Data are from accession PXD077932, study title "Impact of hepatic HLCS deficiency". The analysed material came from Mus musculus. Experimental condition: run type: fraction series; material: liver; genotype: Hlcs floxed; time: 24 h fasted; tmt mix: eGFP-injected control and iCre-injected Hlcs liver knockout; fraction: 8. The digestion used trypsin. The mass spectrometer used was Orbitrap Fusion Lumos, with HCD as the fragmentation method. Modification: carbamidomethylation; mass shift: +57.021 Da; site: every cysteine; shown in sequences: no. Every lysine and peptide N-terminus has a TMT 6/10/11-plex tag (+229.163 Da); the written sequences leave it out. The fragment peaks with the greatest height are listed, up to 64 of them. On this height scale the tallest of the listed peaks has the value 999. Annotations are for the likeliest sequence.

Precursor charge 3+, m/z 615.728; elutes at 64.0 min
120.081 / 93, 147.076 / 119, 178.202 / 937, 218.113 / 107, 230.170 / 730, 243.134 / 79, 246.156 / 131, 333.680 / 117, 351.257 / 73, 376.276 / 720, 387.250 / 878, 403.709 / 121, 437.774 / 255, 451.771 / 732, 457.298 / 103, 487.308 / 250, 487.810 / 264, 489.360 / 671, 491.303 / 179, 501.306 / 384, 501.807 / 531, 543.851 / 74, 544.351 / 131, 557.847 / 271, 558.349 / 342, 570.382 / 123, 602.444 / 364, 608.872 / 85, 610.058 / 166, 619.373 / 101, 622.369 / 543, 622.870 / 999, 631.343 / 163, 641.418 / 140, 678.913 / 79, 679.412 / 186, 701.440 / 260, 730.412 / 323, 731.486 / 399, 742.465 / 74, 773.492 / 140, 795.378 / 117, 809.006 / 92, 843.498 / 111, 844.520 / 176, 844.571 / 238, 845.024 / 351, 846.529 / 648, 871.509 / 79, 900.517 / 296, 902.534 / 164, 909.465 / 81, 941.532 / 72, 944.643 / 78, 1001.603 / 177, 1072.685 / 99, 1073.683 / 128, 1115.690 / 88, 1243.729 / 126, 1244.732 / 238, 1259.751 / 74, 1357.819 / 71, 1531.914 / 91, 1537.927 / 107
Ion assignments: 387.250: b3++, 451.771: b4++, 230.170: intact tag, 376.276: y1, 489.360: y2, 622.369: b7++, 731.486: y4, 501.306: b5++, 602.444: y3, 558.349: b6++ 13C, 557.847: b6++, 844.571: y5, 1001.603: b5, 902.534: b4, 773.492: b3, 1073.683: y7 13C, 1243.729: b7, 1072.685: y7, 678.913: b8++
Proposed peptide: KADEVLEILK [confident]
Matched intensity: 45%; Backbone bonds with an ion: 7 of 9; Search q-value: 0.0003; Observed mass: 1844.162 Da
Probably mixed in: LACGVIGIAQ (2+, m/z 615.86): 147.076: y1, 218.113: y2, 631.343: b4, 730.412: b5, 843.498: b6, 900.517: b7